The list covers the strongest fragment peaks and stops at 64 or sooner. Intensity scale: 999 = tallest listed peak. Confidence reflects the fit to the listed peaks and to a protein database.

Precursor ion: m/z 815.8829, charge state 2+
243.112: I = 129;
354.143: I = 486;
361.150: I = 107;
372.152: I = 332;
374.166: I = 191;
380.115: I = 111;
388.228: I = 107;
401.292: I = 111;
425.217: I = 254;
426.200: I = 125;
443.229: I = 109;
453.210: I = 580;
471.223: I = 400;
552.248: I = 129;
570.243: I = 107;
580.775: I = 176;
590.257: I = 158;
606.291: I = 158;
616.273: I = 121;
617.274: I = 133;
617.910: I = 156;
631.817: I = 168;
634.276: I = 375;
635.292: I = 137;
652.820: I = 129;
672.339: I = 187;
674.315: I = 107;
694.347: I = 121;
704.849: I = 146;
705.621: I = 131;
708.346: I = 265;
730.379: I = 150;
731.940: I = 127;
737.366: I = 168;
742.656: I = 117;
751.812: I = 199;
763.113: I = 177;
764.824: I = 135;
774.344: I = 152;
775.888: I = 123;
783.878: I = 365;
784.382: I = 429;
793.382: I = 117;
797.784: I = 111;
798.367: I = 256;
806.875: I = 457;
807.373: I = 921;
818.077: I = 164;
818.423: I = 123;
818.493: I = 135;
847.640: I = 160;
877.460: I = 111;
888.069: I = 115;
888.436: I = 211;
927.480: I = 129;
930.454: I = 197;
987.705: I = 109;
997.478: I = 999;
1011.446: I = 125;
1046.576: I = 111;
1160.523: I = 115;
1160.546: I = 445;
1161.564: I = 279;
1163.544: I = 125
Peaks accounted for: 401.292 y(3) +LIR | 997.478 y(9) | 1160.546 y(10) +Y | 580.775 y(10)++ | 694.347 y(12)++ +QV | 372.152 b(4) | 471.223 b(5) +V | 634.276 b(6) +Y | 354.143 b(4)-H2O | 453.210 b(5)-H2O | 616.273 b(6)-H2O | 774.344 b(8)-H2O | 606.291 a(6) | 806.875 precursor-H2O++ | 807.373 precursor-NH3++
Peptide call: EGGQVYGTM[+15.9949]SGM[+15.9949]LIR
Certainty: fairly confident
Mods: oxidation on M9 and oxidation on M12; Precursor mass error: +1.3 ppm; Matched intensity: 43%; Bond coverage: 5 of 14; Protein: Proteasome subunit beta type-9 (PSMB9, Q3SZC2); Residues whose order the peaks leave open: E1-G3, G7-M12, L13-R15

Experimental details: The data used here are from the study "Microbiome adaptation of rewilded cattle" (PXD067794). The analysed material came from Bos taurus. Conditions of this sample: material: feces; setting: rewilded free-ranging herd, forest and coastal foraging; extract: microbial cell protein, in-gel tryptic digest. The digesting enzyme was trypsin. Note that the instrument was timsTOF Pro.